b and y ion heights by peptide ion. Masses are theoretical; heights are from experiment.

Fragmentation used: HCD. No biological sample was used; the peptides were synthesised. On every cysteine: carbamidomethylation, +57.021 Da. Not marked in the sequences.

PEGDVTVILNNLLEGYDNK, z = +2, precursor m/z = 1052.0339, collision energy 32
147.113	167	y1
227.103	429	b2
284.124	247	b3
399.151	999	b4
498.219	377	b5
596.267	330	y5
599.267	156	b6
698.336	297	b7
725.310	471	y6
838.394	294	y7
1179.564	187	y10
1292.648	385	y11
1405.732	342	y12

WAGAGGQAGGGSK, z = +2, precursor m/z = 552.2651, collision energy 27
147.113	52	y1
258.124	390	b2
291.166	79	y3
315.145	154	b3
386.182	109	b4
405.209	46	y5
423.707	41	y11++
476.246	75	y6
661.326	88	y8
718.348	481	y9
789.385	146	y10
846.406	999	y11
917.444	335	y12

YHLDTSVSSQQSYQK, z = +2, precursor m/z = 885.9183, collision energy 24
275.171	77	y2
301.130	999	b2
414.214	410	b3
438.235	91	y3
525.267	118	y4
529.241	247	b4
630.288	183	b5
653.325	71	y5
717.320	119	b6
804.387	282	y14++
816.389	144	b7
868.416	288	y7
903.421	72	b8
955.448	461	y8
990.453	57	b9
1054.516	167	y9
1118.511	71	b10
1141.548	145	y10
1242.596	202	y11
1246.570	80	b11
1357.623	414	y12
1470.707	614	y13

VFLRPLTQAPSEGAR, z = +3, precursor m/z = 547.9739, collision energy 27
175.119	13	y1
247.144	155	b2
303.178	48	y3
307.195	4	b5++
308.656	605	y6++
344.175	62	y7++
360.228	11	b3
363.737	18	b6++
408.204	3	y8++
414.261	40	b7++
432.220	43	y4
458.728	4	y9++
478.290	151	b8++
513.808	169	b9++
516.329	40	b4
519.252	141	y5
562.335	4	b10++
563.796	13	y11++
613.382	3	b5
616.305	999	y6
641.847	72	y12++
687.342	220	y7
698.389	685	y13++
698.883	439	b13++
726.466	62	b6
771.923	262	y14++
815.401	41	y8
827.514	90	b7
916.448	7	y9
955.572	120	b8
1026.609	202	b9
1126.585	7	y11

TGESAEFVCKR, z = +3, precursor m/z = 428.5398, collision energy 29
159.076	840	b2
175.119	188	y1
232.126	29	y3++
281.660	44	y4++
288.119	244	b3
303.214	104	y2
355.194	290	y5++
375.151	8	b4
419.716	215	y6++
455.234	383	y7++
463.245	689	y3
498.750	999	y8++
562.313	630	y4
563.271	330	y9++
575.231	29	b6
591.782	994	y10++
709.381	904	y5
722.299	10	b7
838.424	574	y6
909.461	227	y7
996.493	241	y8

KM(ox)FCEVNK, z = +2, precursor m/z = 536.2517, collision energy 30
147.113	906	y1
261.156	536	y2
276.138	148	b2
649.297	204	y5
712.279	242	b5
796.366	999	y6
811.348	223	b6
925.391	325	b7
943.401	555	y7

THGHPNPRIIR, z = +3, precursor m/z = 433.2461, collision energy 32
175.119	239	y1
239.114	257	b2
296.135	51	b3
327.724	45	y5++
401.287	15	y3
433.272	509	y7++
449.226	44	b8++
501.801	194	y8++
505.768	11	b9++
530.312	999	y9++
598.842	40	y10++
654.441	20	y5
865.537	74	y7

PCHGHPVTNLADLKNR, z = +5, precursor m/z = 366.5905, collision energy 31
175.119	789	y1
209.132	88	y3++
258.091	193	b2
265.674	819	y4++
289.162	623	y2
295.119	483	b5++
323.188	385	y5++
343.645	425	b6++
358.706	763	y6++
393.179	382	b7++
415.248	156	y7++
417.257	999	y3
443.703	172	b8++
500.725	179	b9++
514.261	76	b14+++
530.341	470	y4
589.230	536	b5
645.368	567	y5
716.405	215	y6

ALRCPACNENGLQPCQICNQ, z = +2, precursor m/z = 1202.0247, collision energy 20
261.119	45	y2
341.230	80	b3
421.150	225	y3
501.260	65	b4
534.234	60	y4
662.293	34	y5
669.350	64	b6
822.323	13	y6
829.381	37	b7
919.376	999	y7
935.411	13	b16++
943.424	21	b8
991.953	59	b17++
1047.435	160	y8
1071.969	52	b18++
1072.466	135	b9
1109.964	42	y18++
1128.990	83	b19++
1160.519	11	y9
1186.509	82	b10
1217.540	47	y10
1243.531	21	b11
1331.583	32	y11
1356.615	184	b12
1484.673	747	b13
1581.726	15	b14
1741.757	26	b15
1869.815	35	b16
1902.789	13	y16
1982.899	36	b17

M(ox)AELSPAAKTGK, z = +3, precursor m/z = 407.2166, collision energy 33
147.113	109	y1
204.134	134	y2
217.142	24	y4++
219.080	258	b2
252.661	55	y5++
288.179	37	y6++
305.182	465	y3
336.706	999	y7++
348.122	238	b3
380.222	377	y8++
433.277	230	y4
436.764	21	y9++
461.206	53	b4
504.314	601	y5
548.238	66	b5
575.351	561	y6
672.404	563	y7
759.436	172	y8
872.520	22	y9